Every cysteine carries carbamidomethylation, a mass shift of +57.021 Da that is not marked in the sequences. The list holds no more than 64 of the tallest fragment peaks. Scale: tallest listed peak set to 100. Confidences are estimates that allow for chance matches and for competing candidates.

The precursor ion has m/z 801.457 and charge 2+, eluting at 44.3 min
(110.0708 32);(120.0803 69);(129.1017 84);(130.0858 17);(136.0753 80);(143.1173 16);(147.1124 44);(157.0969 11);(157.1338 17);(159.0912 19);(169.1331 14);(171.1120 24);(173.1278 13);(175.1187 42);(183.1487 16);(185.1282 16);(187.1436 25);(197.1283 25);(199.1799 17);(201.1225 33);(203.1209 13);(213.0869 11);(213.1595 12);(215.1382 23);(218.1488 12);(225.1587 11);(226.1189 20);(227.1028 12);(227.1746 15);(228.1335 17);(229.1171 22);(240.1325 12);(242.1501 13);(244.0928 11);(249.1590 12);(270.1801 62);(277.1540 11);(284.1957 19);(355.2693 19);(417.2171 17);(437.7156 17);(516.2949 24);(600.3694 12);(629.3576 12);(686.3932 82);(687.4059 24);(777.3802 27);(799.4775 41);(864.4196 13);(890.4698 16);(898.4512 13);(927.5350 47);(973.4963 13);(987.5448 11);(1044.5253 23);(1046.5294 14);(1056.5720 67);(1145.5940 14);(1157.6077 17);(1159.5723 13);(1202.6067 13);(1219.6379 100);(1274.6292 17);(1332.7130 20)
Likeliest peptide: VGLLYEQLGIVQNR
Estimated confidence: confident, 99%
PTMs: none
Theoretical neutral mass: 1600.8937 Da
Matched intensity: 51%
Backbone bonds with an ion: 9 of 13
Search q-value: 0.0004
Observed mass: 1600.899 Da
Stretches of unproven order: V1-G2, G9-V11, Q12-N13
Explained peaks: {"y1": 175.1187, "y3": 417.2171, "y6": 686.3932, "y7": 799.4775, "y8": 927.5350, "y9": 1056.5720, "y10": 1219.6379, "y11": 1332.7130, "b2": 157.0969, "b3": 270.1801, "y10-NH3": 1202.6067, "a2": 129.1017, "int(GL-CO)": 143.1173, "int(GL)": 171.1120, "int(LL-CO)": 199.1799, "int(IV)": 213.1595, "int(LL)": 227.1746, "int(VQ)": 228.1335, "int(QL)": 242.1501, "int(LY-CO)": 249.1590, "int(LY)": 277.1540, "int(GLL)": 284.1957, "immonium Y": 136.0753}

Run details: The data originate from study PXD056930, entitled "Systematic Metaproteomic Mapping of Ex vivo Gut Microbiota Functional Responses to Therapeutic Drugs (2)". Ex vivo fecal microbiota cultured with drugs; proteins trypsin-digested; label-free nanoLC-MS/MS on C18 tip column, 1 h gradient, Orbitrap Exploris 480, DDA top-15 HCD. Recorded for this sample: organism: human gut metagenome; material: feces (ex vivo cultured gut microbiota). Peptides were generated by digestion with trypsin. Run on Orbitrap Exploris 480, fragmented with HCD.